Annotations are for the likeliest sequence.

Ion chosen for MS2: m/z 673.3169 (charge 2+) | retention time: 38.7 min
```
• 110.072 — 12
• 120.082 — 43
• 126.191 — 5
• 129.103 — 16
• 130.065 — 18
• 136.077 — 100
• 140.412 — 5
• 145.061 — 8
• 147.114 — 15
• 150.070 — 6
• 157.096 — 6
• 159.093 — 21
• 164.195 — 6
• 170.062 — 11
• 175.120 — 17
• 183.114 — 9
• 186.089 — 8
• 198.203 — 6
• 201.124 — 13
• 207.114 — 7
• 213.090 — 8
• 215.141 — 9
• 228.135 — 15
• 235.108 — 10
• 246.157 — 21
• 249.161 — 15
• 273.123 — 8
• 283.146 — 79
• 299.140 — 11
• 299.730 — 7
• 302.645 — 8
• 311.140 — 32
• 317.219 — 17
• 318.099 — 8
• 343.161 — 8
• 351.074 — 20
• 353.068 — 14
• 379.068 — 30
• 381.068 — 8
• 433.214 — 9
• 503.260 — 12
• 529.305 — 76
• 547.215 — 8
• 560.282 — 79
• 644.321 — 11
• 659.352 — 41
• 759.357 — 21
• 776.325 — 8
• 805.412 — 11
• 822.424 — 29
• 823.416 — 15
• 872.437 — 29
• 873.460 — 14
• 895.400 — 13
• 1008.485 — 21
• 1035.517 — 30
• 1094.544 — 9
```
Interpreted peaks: 147.114 -> y1, 317.219 -> y3, 529.305 -> y5, 644.321 -> y6, 759.357 -> y7, 872.437 -> y8, 1035.517 -> y9, 311.140 -> b2, 129.103 -> y1-18, 283.146 -> a2, 213.090 -> internal DP, 120.082 -> imm F, 136.077 -> imm Y
Hits:
* FYYIDDPDGLK, probability 99%
Modified residues: none; Monoisotopic mass: 1344.6238 Da; Bonds covered: 7 of 10; Organism: Bos taurus; Observed mass: 1344.619 Da

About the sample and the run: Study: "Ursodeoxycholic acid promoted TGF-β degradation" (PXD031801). The sample was sourced from Mus musculus. The protein sample was treated with trypsin for digestion. MS2 spectra: HCD, acquired on Orbitrap Fusion Lumos.